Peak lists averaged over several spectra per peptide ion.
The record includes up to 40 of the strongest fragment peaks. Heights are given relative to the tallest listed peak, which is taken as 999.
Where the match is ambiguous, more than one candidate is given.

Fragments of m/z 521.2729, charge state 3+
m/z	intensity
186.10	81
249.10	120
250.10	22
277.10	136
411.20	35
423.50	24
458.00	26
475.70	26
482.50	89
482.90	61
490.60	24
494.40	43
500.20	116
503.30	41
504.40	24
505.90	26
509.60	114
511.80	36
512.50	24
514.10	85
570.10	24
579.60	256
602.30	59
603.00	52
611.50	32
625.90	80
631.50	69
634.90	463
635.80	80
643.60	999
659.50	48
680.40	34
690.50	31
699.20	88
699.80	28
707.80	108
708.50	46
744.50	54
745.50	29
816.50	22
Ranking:
1. FEQIQTALSM(ox)LHK (confidence 99%)
Modified residues: oxidation on M10 | Molecular formula: C69H112N18O21S | Bond coverage: 5 of 12 | Source protein: Folic acid synthesis protein fol1 (fol1, Q4LB35) | Organism: Schizosaccharomyces pombe | Stretches of unproven order: I4-A7, L8-S9, M10-K13
Fragment ions:
186.10	81	n/a
249.10	120	a(2) or y(6)^3
250.10	22	n/a
277.10	136	b(2)
411.20	35	n/a
423.50	24	n/a
458.00	26	n/a
475.70	26	n/a
482.50	89	n/a
482.90	61	n/a
490.60	24	n/a
494.40	43	n/a
500.20	116	b(4)-H2O
503.30	41	n/a
504.40	24	n/a
505.90	26	n/a
509.60	114	b(9)^2
511.80	36	n/a
512.50	24	n/a
514.10	85	y(9)-H2O^2
570.10	24	n/a
579.60	256	y(10)^2
602.30	59	n/a
603.00	52	n/a
611.50	32	n/a
625.90	80	n/a
631.50	69	n/a
634.90	463	n/a
635.80	80	n/a
643.60	999	y(11)^2
659.50	48	n/a
680.40	34	n/a
690.50	31	n/a
699.20	88	n/a
699.80	28	n/a
707.80	108	y(12)^2
708.50	46	n/a
744.50	54	y(6)
745.50	29	y(6) 13C
816.50	22	n/a

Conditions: The sample material stems from Schizosaccharomyces pombe. The spectra were recorded with CID fragmentation. Fragment masses are of low resolution, good to about 0.5 m/z.